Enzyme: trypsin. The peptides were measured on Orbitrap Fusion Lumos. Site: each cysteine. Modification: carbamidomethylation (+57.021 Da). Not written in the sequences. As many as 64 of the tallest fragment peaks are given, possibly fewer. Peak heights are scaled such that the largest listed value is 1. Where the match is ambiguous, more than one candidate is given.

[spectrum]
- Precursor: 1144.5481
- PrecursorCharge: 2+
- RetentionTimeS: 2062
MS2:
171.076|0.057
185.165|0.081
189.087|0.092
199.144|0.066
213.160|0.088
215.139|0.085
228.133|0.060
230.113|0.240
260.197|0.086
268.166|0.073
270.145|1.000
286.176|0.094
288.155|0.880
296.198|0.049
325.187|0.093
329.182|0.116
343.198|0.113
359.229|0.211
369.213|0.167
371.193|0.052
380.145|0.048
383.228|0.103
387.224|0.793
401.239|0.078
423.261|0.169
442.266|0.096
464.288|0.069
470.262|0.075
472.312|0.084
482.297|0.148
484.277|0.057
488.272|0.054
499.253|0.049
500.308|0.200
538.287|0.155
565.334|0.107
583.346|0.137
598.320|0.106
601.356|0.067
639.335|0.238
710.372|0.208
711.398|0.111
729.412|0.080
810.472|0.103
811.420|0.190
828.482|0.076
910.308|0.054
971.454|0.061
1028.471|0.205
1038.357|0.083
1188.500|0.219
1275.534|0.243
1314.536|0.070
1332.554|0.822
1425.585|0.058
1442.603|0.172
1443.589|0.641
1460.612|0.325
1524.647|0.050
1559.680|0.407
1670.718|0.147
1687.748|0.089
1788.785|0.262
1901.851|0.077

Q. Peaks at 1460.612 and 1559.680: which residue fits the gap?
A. The spacing of 99.068 matches valine (V), whose residue mass is 99.068.

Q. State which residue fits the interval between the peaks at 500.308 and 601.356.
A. gap=101.048; residue=threonine (T); residue mass=101.048

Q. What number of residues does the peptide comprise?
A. The peptide is 21 residues long.

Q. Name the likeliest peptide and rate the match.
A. TSVVITQVQGSCGCTATDYIK
Confidence: 0.99

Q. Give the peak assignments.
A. 260.197: y2 | 423.261: y3 | 538.287: y4 | 639.335: y5 | 710.372: y6 | 811.420: y7 | 971.454: y8 | 1028.471: y9 | 1188.500: y10 | 1275.534: y11 | 1332.554: y12 | 1460.612: y13 | 1559.680: y14 | 1687.748: y15 | 1788.785: y16 | 189.087: b2 | 288.155: b3 | 387.224: b4 | 500.308: b5 | 601.356: b6 | 729.412: b7 | 828.482: b8 | 1314.536: y12-H2O | 1442.603: y13-H2O | 1443.589: y13-NH3 | 1670.718: y15-NH3 | 171.076: b2-H2O | 270.145: b3-H2O | 369.213: b4-H2O | 482.297: b5-H2O | 583.346: b6-H2O | 711.398: b7-H2O | 810.472: b8-H2O | 359.229: a4 | 472.312: a5 | 185.165: VI-CO internal | 199.144: VV internal | 213.160: VI internal | 215.139: IT internal | 228.133: QV internal | 230.113: TQ internal | 268.166: SVV-H2O internal | 286.176: SVV internal | 325.187: ITQ-H2O internal | 329.182: TQV internal | 343.198: ITQ internal | 380.145: TDY internal | 442.266: VITQ internal

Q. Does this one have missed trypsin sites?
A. No site was missed.